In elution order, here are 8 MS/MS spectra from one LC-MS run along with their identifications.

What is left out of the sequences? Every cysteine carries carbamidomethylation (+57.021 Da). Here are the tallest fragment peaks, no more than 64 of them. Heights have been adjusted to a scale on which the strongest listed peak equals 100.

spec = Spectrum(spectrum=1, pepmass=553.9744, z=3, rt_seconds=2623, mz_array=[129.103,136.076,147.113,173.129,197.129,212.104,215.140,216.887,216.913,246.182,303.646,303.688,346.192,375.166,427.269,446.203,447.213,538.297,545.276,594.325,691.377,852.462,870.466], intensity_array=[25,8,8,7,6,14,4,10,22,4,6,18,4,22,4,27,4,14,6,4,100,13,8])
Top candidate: ELKQGLSNVPNYAVK, 90%
Backbone bonds with an ion: 5 of 14
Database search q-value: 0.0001
Explained peaks:
y1-18 129.103
Y immonium 136.076
y1 147.113
internal-VP 197.129
internal-PN 212.104
a2 215.140
y2 246.182
y6(2+) 346.192
internal-PNY 375.166
internal-LKQG 427.269
internal-PNYA 446.203
b5-18 538.297
y5 594.325
y6 691.377
b8-18 852.462
b8 870.466

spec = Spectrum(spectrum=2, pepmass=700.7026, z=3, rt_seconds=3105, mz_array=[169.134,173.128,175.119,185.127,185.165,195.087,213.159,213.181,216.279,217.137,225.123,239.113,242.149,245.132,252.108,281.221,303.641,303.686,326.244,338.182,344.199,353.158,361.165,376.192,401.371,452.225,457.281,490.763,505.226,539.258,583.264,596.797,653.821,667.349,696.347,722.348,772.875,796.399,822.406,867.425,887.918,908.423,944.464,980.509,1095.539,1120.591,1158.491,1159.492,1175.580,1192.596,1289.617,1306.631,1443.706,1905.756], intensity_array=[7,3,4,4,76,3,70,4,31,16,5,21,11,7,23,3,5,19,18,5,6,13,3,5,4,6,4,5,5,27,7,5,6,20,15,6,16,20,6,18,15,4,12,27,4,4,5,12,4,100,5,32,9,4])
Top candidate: LVIMVTHNPDLAEKYSNR, 99%
Backbone bonds with an ion: 15 of 17
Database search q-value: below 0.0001
Explained peaks:
y1 175.119
internal-LA 185.127
a2 185.165
b2 213.159
internal-IM-28 217.137
internal-TH 239.113
internal-IM 245.132
internal-HN 252.108
b3 326.244
internal-VTH 338.182
internal-VIM 344.199
internal-THN 353.158
y3 376.192
internal-VTHN 452.225
b4 457.281
y8(2+) 490.763
y4 539.258
y10(2+) 596.797
y11(2+) 653.821
y5 667.349
y12(2+) 722.348
y13(2+) 772.875
y6 796.399
y14(2+) 822.406
y7 867.425
y15(2+) 887.918
y16(2+) 944.464
y8 980.509
y9 1095.539
b10 1120.591
y10-17 1175.580
y10 1192.596
y11-17 1289.617
y11 1306.631
y12 1443.706

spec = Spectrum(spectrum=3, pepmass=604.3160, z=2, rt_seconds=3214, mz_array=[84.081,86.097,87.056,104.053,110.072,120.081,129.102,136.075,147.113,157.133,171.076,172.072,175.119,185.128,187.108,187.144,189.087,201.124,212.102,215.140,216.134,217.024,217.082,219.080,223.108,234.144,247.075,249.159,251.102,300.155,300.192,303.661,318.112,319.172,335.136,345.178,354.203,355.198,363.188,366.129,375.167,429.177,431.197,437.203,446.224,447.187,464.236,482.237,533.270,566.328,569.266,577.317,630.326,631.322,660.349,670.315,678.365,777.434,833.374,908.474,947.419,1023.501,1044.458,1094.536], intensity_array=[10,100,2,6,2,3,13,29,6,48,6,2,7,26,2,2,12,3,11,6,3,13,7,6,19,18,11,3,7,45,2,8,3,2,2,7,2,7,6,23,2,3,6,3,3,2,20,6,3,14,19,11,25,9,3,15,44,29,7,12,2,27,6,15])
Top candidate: LADMVTLTESK, 99%
Backbone bonds with an ion: 10 of 10
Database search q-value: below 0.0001
Explained peaks:
K-17 immonium 84.081
L/I immonium 86.097
M immonium 104.053
y1-18 129.102
y1 147.113
a2 157.133
b2 185.128
internal-TL-28 187.144
internal-VT 201.124
internal-TL 215.140
y2-18 216.134
internal-DM-28 219.080
y2 234.144
internal-DM 247.075
b3 300.155
internal-ADM 318.112
y3-18 345.178
y3 363.188
b4 431.197
y4-18 446.224
internal-DMVT 447.187
y4 464.236
y5 577.317
y6-18 660.349
y6 678.365
y7 777.434
y8 908.474
y9 1023.501
y10 1094.536
Probable co-eluting peptide: SEGNYITPNYTSYSGR/3 at m/z 603.61, with y1 175.119, b2 217.082, y3 319.172, y4 482.237, y5 569.266, y6 670.315, y7 833.374, y8 947.419

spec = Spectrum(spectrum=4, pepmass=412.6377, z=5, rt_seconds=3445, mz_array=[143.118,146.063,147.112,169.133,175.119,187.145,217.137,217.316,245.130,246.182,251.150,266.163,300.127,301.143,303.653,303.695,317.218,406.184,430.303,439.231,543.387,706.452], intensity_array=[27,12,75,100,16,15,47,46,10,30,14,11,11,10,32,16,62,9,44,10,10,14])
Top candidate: LMSTIHKLDGEKYLIAVK, 90%
Backbone bonds with an ion: 7 of 17
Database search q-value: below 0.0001
Explained peaks:
y1 147.112
a2 217.137
b2 245.130
y2 246.182
internal-IH 251.150
internal-HK 266.163
y3 317.218
y4 430.303
internal-STIH 439.231
y5 543.387
y6 706.452

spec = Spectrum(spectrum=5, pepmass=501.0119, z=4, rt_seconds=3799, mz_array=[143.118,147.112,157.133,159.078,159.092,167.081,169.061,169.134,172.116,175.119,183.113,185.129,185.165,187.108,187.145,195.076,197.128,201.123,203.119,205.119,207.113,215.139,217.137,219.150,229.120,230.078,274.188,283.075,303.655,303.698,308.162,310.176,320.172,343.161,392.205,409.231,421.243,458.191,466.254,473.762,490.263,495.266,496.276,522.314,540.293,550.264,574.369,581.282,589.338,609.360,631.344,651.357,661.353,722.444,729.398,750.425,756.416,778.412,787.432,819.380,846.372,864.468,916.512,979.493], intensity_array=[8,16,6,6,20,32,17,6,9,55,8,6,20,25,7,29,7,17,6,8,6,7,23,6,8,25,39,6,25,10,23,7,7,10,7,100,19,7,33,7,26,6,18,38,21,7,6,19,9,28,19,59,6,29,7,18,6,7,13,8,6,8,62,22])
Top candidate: TKLNSSFMIDNVEIPHR, 98%
Backbone bonds with an ion: 9 of 16
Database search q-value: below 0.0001
Explained peaks:
y1 175.119
y3(2+) 205.119
internal-IDN 343.161
y3-17 392.205
y3 409.231
internal-DNVE 458.191
y4 522.314
b6 631.344
y5 651.357
y6 750.425
b7 778.412
y7 864.468
y8 979.493

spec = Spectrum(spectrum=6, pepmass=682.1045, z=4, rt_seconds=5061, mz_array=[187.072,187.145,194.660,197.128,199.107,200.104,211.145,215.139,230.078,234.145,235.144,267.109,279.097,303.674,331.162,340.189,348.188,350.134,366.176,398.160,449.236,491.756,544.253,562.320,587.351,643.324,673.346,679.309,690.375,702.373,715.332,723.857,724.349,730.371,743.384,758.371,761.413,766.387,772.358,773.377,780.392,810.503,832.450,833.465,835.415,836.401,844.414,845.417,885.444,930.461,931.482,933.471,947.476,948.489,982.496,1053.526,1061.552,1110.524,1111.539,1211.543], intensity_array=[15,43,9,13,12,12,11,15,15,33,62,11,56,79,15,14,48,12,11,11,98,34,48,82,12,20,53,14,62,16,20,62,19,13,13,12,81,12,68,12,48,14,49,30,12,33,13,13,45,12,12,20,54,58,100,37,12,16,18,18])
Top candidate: TPNGELGVLANHENLIAPLEVHEMK, 90%
Backbone bonds with an ion: 9 of 24
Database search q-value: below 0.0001
Explained peaks:
b2 199.107
internal-EVH 366.176
y8(2+) 491.756
y4 544.253
y5 643.324
b14-17(2+) 715.332
b14(2+) 723.857
y6 772.358
b15(2+) 780.392
y7 885.444
y8 982.496
y9 1053.526
Probable co-eluting peptide: YVNDLGLSAYDAAQLTNSK/3 at m/z 681.67, with y2 234.145, y3 348.188, y4 449.236, y5 562.320, y6 690.375, y7 761.413, y8 832.450, y9 947.476

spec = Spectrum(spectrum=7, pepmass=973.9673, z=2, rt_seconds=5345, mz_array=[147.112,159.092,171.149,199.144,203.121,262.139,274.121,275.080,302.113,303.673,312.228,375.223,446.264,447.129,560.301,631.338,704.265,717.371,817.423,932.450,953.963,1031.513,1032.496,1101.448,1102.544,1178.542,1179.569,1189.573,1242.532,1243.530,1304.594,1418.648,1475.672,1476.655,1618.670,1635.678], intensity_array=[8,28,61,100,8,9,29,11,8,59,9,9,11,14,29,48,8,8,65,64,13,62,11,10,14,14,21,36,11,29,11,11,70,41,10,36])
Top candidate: VVICGGGDSAVDWANALDK, 99%
Backbone bonds with an ion: 16 of 18
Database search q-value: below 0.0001
Explained peaks:
y1 147.112
W immonium 159.092
a2 171.149
b2 199.144
y2 262.139
internal-IC 274.121
internal-CGG 275.080
internal-DW 302.113
b3 312.228
y3 375.223
y4 446.264
y5 560.301
y6 631.338
y7 817.423
y8 932.450
y9 1031.513
y10 1102.544
y11 1189.573
y12 1304.594
y14 1418.648
y15 1475.672
y16-17 1618.670
y16 1635.678

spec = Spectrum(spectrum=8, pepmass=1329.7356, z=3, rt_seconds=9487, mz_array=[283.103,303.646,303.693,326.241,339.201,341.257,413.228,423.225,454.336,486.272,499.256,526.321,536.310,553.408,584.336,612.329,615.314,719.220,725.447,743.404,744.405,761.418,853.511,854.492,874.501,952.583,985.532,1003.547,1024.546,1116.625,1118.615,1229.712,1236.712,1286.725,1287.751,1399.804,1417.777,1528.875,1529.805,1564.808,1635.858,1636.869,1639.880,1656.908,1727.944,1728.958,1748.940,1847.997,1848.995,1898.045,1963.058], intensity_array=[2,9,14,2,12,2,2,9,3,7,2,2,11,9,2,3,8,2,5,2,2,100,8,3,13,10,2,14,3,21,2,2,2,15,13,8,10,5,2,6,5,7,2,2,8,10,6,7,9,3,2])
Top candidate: KVILVGDGAVGSSYAFALVNQGIAQELGIIEIPQLFEK, 99%
Backbone bonds with an ion: 24 of 37
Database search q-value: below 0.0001
Explained peaks:
internal-VIL 326.241
internal-IPQ 339.201
b3 341.257
y3 423.225
b4 454.336
internal-PQLF 486.272
y4 536.310
b5 553.408
internal-PQLFE 615.314
b7 725.447
y6-18 743.404
y6-17 744.405
y6 761.418
b9 853.511
y7 874.501
b10 952.583
y8-18 985.532
y8 1003.547
y9 1116.625
y10 1229.712
y11 1286.725
y12 1399.804
b15 1417.777
y13 1528.875
b16 1564.808
b17 1635.858
b17+i 1636.869
y14-17 1639.880
y14 1656.908
y15 1727.944
y15+i 1728.958
b18 1748.940
b19 1847.997
b19+i 1848.995
y17 1898.045

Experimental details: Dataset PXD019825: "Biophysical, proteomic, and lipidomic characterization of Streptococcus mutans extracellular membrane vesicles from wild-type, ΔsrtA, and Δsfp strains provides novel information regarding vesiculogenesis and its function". The sample derives from Streptococcus mutans serotype C. Sample conditions: material: cytoplasmic membrane; medium: Terleckyj defined medium; genotype: wild type. Proteolysis: trypsin. The mass spectrometer used for acquisition was Q Exactive HF.